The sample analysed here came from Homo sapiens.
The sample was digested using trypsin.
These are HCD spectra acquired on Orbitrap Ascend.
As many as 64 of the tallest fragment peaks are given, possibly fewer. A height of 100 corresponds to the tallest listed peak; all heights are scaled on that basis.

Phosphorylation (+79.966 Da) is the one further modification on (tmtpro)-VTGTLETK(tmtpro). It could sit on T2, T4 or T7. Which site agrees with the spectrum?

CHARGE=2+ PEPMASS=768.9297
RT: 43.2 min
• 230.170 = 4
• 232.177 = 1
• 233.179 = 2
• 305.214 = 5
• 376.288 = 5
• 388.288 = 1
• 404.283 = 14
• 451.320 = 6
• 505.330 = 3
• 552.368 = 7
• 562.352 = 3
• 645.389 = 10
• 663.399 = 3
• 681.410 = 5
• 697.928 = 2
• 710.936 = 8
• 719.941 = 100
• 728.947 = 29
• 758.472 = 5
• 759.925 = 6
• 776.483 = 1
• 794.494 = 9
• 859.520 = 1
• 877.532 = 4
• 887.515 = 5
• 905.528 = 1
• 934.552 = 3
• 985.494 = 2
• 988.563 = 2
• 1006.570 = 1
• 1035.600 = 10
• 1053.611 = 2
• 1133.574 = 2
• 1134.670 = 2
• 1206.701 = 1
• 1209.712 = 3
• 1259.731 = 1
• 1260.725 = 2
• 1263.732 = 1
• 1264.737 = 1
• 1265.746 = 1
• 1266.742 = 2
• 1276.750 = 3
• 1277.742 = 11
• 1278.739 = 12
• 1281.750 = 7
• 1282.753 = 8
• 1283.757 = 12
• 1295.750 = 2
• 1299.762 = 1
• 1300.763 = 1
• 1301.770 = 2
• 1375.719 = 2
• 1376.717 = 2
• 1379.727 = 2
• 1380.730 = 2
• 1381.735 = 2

Supporting ion data: b2 at 505.330 and b3 at 562.352. Fit: T4, not T2. y2 at 552.368, y3 at 681.410 and y4 at 794.494 can be explained by T4 but not by T7. The site is T4, that is, (tmtpro)-VTGT(ph)LETK(tmtpro).

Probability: 0.99
Annotation: y1 = 451.320; y2 = 552.368; y3 = 681.410; y4 = 794.494; y7 = 1133.574; b1 = 404.283; b2 = 505.330; b3 = 562.352; b6 = 985.494; y3-H2O = 663.399; y4-H2O = 776.483; y5-H3PO4 = 877.532; y6-H3PO4 = 934.552; y7-H3PO4 = 1035.600; b4-H3PO4 = 645.389; b5-H3PO4 = 758.472; b6-H3PO4 = 887.515; b7-H3PO4 = 988.563; a1 = 376.288; precursor-H3PO4++ = 719.941; precursor-H2O++ = 759.925; cleaved tag = 305.214